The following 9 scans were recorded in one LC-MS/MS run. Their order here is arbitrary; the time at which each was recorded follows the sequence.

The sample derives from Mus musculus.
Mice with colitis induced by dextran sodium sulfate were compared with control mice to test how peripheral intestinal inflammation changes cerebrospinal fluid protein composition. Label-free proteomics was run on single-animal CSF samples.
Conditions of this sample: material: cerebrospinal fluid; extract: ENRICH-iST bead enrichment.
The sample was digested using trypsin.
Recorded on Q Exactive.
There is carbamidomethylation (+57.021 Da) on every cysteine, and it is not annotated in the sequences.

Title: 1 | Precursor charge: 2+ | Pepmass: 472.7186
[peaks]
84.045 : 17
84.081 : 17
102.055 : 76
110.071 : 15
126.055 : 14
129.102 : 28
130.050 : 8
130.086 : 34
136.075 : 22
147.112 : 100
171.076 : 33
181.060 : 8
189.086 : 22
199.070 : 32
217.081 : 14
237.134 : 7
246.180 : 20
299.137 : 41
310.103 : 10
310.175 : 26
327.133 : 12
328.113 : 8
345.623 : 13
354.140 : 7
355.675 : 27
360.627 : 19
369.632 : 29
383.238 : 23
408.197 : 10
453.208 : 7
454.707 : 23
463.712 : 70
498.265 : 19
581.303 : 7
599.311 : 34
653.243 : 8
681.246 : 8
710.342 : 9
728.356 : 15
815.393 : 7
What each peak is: 84.045 E-H2O immonium, 84.081 K-NH3 immonium, 102.055 a1, 110.071 H immonium, 129.102 y1-H2O, 130.086 y1-NH3, 147.112 y1, 189.086 a2, 199.070 b2-H2O, 217.081 b2, 237.134 int. HV, 246.180 y2, 328.113 b3-H2O, 354.140 int. TDH, 355.675 y6-H2O++, 383.238 y3, 408.197 y7++, 453.208 int. TDHV, 463.712 parent-H2O++, 498.265 y4, 581.303 y5-H2O, 599.311 y5, 681.246 b6-H2O, 710.342 y6-H2O, 728.356 y6, 815.393 y7
Call: ESETDHVK, 99%
Retention time: 6.9 min

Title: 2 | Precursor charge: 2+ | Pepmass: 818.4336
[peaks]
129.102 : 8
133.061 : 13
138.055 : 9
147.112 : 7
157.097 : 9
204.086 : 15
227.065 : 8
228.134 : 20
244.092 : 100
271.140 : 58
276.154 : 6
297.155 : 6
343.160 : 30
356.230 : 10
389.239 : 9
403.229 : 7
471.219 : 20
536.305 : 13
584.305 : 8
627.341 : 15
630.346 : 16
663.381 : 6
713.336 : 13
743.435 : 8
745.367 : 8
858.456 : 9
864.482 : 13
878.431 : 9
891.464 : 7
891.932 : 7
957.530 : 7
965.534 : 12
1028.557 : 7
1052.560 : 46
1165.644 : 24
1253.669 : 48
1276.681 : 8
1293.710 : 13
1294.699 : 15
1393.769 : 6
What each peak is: 129.102 y1-H2O, 147.112 y1, 227.065 b2-NH3, 228.134 int. QV, 244.092 b2, 276.154 y2, 343.160 b3, 389.239 y3, 471.219 b4, 536.305 y4, 584.305 b5, 864.482 y8, 965.534 y9, 1052.560 y10, 1165.644 y11, 1276.681 y12-NH3, 1293.710 y12
Call: DQVQISTGSALFIEK, 99%
Retention time: 52.7 min

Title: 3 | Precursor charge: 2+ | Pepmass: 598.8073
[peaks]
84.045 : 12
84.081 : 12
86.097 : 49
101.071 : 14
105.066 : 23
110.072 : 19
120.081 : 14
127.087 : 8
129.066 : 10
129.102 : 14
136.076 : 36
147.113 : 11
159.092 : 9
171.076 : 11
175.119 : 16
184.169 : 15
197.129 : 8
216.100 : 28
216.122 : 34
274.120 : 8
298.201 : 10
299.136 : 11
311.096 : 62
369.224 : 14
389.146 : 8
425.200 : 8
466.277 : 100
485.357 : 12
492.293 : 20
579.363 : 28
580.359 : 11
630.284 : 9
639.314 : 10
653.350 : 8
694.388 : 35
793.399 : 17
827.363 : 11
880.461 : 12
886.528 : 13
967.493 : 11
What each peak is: 86.097 L/I immonium, 101.071 a2, 129.066 b2, 159.092 W immonium, 175.119 y1, 274.120 int. SW, 299.136 b4-H2O, 369.224 y3, 389.146 int. SWD, 466.277 y4, 579.363 y5, 694.388 y6, 880.461 y7, 967.493 y8
Call: GATSWDLPPPR, 99%
Retention time: 41.8 min

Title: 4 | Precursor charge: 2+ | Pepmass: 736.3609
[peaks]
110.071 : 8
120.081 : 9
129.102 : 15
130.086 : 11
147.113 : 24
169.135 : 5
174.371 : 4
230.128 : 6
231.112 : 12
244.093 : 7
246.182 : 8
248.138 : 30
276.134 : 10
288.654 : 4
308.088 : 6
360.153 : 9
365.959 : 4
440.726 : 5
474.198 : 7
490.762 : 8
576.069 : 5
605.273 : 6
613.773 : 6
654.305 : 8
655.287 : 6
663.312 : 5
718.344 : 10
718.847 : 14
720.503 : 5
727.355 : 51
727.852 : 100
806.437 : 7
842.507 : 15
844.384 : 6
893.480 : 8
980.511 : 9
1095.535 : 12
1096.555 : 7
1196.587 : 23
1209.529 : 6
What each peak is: 120.081 F immonium, 129.102 y1-H2O, 130.086 y1-NH3, 147.113 y1, 246.182 y2, 248.138 a2, 276.134 b2, 360.153 b3-NH3, 474.198 b4-H2O, 490.762 y8++, 605.273 b10-NH3++, 613.773 b10++, 654.305 b11-H2O++, 663.312 b11++, 727.355 parent-H2O++, 727.852 parent-NH3++, 806.437 y6, 893.480 y7, 980.511 y8, 1095.535 y9, 1196.587 y10, 1209.529 b10-NH3
Call: QFTDSSFREQVK, 99%
Retention time: 33.3 min

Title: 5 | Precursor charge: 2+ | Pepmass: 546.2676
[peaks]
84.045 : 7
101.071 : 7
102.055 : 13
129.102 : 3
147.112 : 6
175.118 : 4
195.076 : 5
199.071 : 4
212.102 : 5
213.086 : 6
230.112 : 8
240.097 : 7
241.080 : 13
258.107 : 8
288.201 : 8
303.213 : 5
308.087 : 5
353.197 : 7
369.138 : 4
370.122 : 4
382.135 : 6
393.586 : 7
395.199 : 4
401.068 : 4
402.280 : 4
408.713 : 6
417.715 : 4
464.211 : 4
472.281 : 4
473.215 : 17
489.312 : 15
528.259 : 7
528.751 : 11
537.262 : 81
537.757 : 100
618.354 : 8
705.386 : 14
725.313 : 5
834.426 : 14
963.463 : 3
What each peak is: 84.045 E-H2O immonium, 101.071 a1, 102.055 E immonium, 129.102 y1-H2O, 147.112 y1, 230.112 a2, 240.097 b2-H2O, 241.080 b2-NH3, 258.107 b2, 303.213 y2, 353.197 y6++, 369.138 b3-H2O, 370.122 b3-NH3, 402.280 y3, 408.713 y7-H2O++, 417.715 y7++, 464.211 b8-H2O++, 472.281 y4-NH3, 473.215 b8++, 489.312 y4, 537.262 parent-H2O++, 537.757 parent-NH3++, 618.354 y5, 705.386 y6, 834.426 y7, 963.463 y8
Call: QEESESVRK, 99%
Retention time: 7.0 min

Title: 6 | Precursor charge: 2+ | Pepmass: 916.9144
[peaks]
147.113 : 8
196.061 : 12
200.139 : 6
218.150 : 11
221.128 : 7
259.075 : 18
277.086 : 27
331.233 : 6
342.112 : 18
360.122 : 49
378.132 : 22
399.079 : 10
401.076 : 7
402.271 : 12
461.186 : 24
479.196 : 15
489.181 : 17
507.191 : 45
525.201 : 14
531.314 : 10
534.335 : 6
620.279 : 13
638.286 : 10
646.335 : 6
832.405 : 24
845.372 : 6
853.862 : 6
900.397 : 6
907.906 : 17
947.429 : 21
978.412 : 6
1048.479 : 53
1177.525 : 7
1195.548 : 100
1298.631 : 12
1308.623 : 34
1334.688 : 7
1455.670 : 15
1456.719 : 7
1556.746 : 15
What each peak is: 147.113 y1, 200.139 y2-H2O, 218.150 y2, 259.075 b2-H2O, 277.086 b2, 331.233 y3, 360.122 b3-H2O, 378.132 b3, 402.271 y4, 507.191 b4-H2O, 525.201 b4, 531.314 y5, 620.279 b5-H2O, 638.286 b5, 646.335 y6, 832.405 y8, 907.906 parent-H2O++, 947.429 y9, 1048.479 y10, 1177.525 y11-H2O, 1195.548 y11, 1308.623 y12, 1556.746 y14
Call: EM[Oxidation]TFIFTDGEDEALAK, 99%
Retention time: 53.9 min

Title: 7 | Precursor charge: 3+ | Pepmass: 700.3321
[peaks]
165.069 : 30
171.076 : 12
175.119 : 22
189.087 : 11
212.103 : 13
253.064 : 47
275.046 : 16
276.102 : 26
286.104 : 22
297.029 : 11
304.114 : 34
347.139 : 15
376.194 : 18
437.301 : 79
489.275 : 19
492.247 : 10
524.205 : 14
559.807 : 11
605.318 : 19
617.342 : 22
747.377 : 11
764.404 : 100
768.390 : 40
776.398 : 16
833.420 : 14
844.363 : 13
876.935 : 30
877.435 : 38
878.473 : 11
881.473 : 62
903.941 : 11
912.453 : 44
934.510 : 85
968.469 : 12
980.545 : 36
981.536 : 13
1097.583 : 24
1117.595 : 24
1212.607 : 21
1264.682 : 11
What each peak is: 175.119 y1, 212.103 b2-CH4SO, 276.102 b2, 347.139 b3, 492.247 y4, 605.318 y5, 768.390 y6, 776.398 y13++, 833.420 y14++, 876.935 y15++, 877.435 y15++ 13C, 881.473 y7, 903.941 y16-NH3++, 912.453 y16++, 980.545 y8, 1117.595 y9, 1264.682 y10
Call: M[Oxidation]QASNGETFHVLYLTTDR, 99%
Likely also present: STDYGIFQINSR, 2+, precursor 700.84. Ions: 189.087 b2, 304.114 b3, 376.194 y3, 617.342 y5, 764.404 y6, 934.510 y8, 1097.583 y9, 1212.607 y10
Retention time: 51.1 min

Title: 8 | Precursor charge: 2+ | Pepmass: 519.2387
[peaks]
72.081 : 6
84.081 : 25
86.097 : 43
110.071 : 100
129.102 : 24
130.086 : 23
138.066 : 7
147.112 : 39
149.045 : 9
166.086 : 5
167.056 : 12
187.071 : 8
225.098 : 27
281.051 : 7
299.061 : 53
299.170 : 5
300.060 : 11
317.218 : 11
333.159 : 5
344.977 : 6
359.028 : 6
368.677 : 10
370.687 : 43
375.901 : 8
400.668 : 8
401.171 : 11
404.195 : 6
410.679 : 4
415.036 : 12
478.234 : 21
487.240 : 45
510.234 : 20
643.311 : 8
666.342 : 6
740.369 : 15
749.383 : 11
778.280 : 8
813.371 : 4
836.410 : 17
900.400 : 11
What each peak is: 84.081 K-NH3 immonium, 86.097 L/I immonium, 110.071 H immonium, 129.102 y1-H2O, 130.086 y1-NH3, 147.112 y1, 187.071 int. EG, 225.098 b2, 317.218 y3, 487.240 parent-CH4SO++, 510.234 parent-H2O++, 666.342 y6, 749.383 y7-CH4SO, 778.280 b7, 813.371 y7, 836.410 y8-CH4SO, 900.400 y8
Call: HSM[Oxidation]GYEGLK, 99%
Retention time: 18.0 min

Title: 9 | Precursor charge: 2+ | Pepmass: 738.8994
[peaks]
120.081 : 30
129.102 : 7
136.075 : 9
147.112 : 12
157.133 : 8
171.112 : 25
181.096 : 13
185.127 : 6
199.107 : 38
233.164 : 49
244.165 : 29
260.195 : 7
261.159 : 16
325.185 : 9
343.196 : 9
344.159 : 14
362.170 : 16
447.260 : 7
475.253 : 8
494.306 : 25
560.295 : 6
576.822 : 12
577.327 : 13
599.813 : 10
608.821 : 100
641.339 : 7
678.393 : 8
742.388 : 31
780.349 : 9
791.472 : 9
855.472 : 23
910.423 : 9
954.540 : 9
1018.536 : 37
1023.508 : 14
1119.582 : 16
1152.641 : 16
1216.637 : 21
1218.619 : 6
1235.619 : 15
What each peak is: 120.081 F immonium, 129.102 y1-H2O, 136.075 Y immonium, 147.112 y1, 171.112 int. PT-CO, 181.096 int. PT-H2O, 199.107 int. PT, 233.164 a2, 260.195 y2, 261.159 b2, 344.159 int. PTY-H2O, 362.170 int. PTY, 475.253 int. LPTY, 494.306 y4, 560.295 y9++, 576.822 y10-CH4SO++, 577.327 y10-CH4SO++ 13C, 599.813 y10-H2O++, 608.821 y10++, 641.339 y5, 678.393 y6-CH4SO, 742.388 y6, 791.472 y7-CH4SO, 855.472 y7, 954.540 y8-CH4SO, 1018.536 y8, 1119.582 y9, 1152.641 y10-CH4SO, 1216.637 y10
Call: FLPTYLTM[Oxidation]PHIK, 99%
Likely also present: ALSAILDIEHGDPK, 2+, precursor 739.90. Ions: 185.127 b2, 244.165 y2, 343.196 b4, 910.423 y8, 1023.508 y9, 1235.619 b12
Retention time: 49.9 min